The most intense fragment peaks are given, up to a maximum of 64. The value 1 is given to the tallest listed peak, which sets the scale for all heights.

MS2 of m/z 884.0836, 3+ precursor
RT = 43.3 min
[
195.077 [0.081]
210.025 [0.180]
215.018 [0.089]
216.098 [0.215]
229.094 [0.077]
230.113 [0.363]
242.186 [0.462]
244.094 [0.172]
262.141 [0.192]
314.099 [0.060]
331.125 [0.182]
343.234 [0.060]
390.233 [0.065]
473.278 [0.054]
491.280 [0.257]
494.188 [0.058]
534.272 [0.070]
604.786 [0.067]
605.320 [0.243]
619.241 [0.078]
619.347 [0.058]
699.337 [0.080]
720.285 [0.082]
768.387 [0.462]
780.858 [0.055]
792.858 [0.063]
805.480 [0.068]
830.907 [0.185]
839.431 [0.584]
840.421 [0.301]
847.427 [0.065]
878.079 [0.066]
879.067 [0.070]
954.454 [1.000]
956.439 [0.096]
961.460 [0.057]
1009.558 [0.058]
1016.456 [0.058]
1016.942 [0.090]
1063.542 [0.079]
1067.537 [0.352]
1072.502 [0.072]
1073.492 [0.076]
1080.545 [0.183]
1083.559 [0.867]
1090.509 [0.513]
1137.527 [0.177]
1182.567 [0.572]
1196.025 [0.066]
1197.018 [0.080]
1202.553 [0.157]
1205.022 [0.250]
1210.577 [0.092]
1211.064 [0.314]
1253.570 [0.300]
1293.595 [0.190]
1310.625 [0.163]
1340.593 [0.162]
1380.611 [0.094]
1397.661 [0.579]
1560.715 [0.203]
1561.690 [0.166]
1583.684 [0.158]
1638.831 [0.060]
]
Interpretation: LKTQ[Deamidated]FNNNEYSQDLDAYNTKDK 0.60; alternatively LKTQFNN[Deamidated]NEYSQDLDAYNTKDK 0.20; alternatively LKTQFN[Deamidated]NNEYSQDLDAYNTKDK 0.15
These differ only in where the modification sits.
Neutral mass: 2649.229 Da
Interpreted peaks, assuming the first: 262.141 is y2 | 390.233 is y3 | 491.280 is y4 | 605.320 is y5 | 768.387 is y6 | 839.431 is y7 | 954.454 is y8 | 1067.537 is y9 | 534.272 is y9^2 | 1182.567 is y10 | 1310.625 is y11 | 1397.661 is y12 | 699.337 is y12^2 | 1560.715 is y13 | 780.858 is y13^2 | 1016.456 is y17^2 | 1205.022 is y20^2 | 242.186 is b2 | 343.234 is b3 | 619.347 is b5 | 847.427 is b7 | 961.460 is b8 | 1090.509 is b9 | 1253.570 is b10 | 1340.593 is b11 | 1583.684 is b13 | 473.278 is y4-H2O | 1293.595 is y11-NH3 | 1380.611 is y12-NH3 | 1196.025 is y20-H2O^2 | 1072.502 is b9-H2O | 1073.492 is b9-NH3 | 878.079 is precursor-H2O^3 | 216.098 is internal SQ | 229.094 is internal NN | 244.094 is internal NE | 331.125 is internal SQD | 494.188 is internal NEYS

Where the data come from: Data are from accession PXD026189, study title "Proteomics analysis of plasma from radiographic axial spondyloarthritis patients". Material from Homo sapiens was analysed. Digestion enzyme: trypsin. MS/MS acquired on Q Exactive HF.